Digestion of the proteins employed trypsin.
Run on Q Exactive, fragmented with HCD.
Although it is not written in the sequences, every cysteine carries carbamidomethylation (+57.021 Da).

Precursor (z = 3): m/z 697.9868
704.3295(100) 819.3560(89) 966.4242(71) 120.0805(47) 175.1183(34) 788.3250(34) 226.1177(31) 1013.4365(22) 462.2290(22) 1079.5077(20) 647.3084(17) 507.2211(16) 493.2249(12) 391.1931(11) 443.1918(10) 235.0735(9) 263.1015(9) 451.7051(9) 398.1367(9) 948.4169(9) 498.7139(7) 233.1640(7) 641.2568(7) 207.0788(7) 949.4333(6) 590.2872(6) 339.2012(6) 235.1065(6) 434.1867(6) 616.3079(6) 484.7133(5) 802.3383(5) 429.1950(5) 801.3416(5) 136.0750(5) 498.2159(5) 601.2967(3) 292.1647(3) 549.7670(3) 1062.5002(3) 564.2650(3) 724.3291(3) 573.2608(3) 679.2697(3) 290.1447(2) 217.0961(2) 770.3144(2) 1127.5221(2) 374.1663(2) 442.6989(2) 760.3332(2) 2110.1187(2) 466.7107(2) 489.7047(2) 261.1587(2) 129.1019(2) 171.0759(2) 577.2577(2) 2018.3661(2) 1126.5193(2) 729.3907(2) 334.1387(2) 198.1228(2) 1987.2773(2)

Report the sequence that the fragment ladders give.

A precursor at m/z 697.9868 with charge 3+ means a neutral mass of 2090.939 Da.

The y series goes from the C-terminus, and its starting value is water plus a proton (19.018):
y1 175.1183: +156.1005 = R
y2 290.1447: +115.0264 = D
y3 391.1931: +101.0484 = T
y4 462.2290: +71.0359 = A
y5 590.2872: +128.0582 = Q
y6 647.3084: +57.0212 = G
y7 704.3295: +57.0211 = G
y8 819.3560: +115.0265 = possibly D
y9 966.4242: +147.0682 = F
y10 1079.5077: +113.0835 = L/I
Gap between the last y ion and the whole peptide (MH+): 1012.44 = unidentified residues

b series, N-terminal end first, starting from the mass of a proton (1.007):
b2 235.0735: +234.0662 = maybe M(+15.99) + S; order not shown
b3 398.1367: +163.0632 = Y
b5 641.2568: +243.1201 = maybe D + K, or G + W, or R + S; order not shown
b6 788.3250: +147.0682 = F
b8 1013.4365: +225.1115 = maybe P + Q; order not shown
b9 1126.5193: +113.0828 = L/I

From these steps alone: <gap 234.0662>Y<gap 243.1201>F<gap 225.1115>LF<gap 115.0265>GGQATDR. L = Leu or Ile.

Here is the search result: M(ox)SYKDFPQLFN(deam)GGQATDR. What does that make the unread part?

234.0662: M(ox)S, 234.067 by calculation
243.1201: KD, 243.122 by calculation
225.1115: PQ, 225.111 by calculation
115.0265: N(deam), 115.027 by calculation
Calculated mass 2090.937 Da; observed 2090.939 Da.

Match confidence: confident
Annotation:
ion	m/z
y1	175.1183
y2	290.1447
y3	391.1931
y4	462.2290
y5	590.2872
y6	647.3084
y7	704.3295
y8	819.3560
y9	966.4242
y10	1079.5077
b2	235.0735
b3	398.1367
b5	641.2568
b6	788.3250
b7²⁺	443.1918
b8	1013.4365
b8²⁺	507.2211
b9	1126.5193
y3-NH3	374.1663
y5-NH3	573.2608
y8-H2O	801.3416
y9-H2O	948.4169
b2-CH4SO	171.0759
b3-CH4SO	334.1387
b5-CH4SO	577.2577
b6-CH4SO	724.3291
b6-H2O	770.3144
b7-H2O²⁺	434.1867
b8-CH4SO	949.4333
b8-H2O²⁺	498.2159
a2	207.0788
a6	760.3332
PQ-CO internal	198.1228
PQ internal	226.1177
LF-CO internal	233.1640
DF-CO internal	235.1065
LF internal	261.1587
DF internal	263.1015
YK internal	292.1647
PQL internal	339.2012
PQLFN(deam) internal	601.2967
imm F	120.0805
imm Y	136.0750
b9 13C	1127.5221